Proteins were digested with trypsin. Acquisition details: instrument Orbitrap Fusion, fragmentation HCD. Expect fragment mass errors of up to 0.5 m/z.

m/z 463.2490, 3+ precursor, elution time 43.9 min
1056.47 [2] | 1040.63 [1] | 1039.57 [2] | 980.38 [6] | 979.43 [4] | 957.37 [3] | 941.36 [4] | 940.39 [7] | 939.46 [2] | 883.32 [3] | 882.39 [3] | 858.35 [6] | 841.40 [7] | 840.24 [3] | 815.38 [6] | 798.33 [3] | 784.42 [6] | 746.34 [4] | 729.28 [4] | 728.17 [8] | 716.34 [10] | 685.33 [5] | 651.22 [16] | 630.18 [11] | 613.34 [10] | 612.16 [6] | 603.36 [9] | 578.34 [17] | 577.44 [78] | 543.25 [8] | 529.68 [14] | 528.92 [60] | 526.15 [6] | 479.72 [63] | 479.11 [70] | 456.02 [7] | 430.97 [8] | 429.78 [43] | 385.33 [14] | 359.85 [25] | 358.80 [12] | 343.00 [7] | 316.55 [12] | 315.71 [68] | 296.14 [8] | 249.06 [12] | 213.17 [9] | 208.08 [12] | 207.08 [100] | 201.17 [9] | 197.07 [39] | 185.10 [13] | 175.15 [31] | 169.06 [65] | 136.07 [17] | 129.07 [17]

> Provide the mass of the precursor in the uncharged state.
1386.725 Da = 3 × (m/z − 1.00728).

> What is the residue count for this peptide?
Residue count: 12.

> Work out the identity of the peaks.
{"175.15": "y1", "207.08": "a2", "315.71": "y5^2+", "385.33": "y10^3+", "429.78": "y7^2+", "479.11": "y8^2+", "528.92": "y9^2+", "543.25": "y4", "577.44": "y10^2+", "613.34": "y5-NH3", "630.18": "y5", "651.22": "y11^2+", "841.40": "y7-NH3", "858.35": "y7", "939.46": "y8-H2O", "957.37": "y8", "1056.47": "y9"}

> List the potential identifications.
SFPVVLDSPRDR
Match probability: 99%
Could also be: n/a

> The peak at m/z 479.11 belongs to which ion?
Peak m/z 479.11 -> y8^2+: the last 8 residues (VLDSPRDR), charge 2+.

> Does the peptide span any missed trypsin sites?
The sequence shows 1: after R10.

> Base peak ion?
m/z 207.08, ion a2, the first 2 residues (SF), charge 1+, minus CO.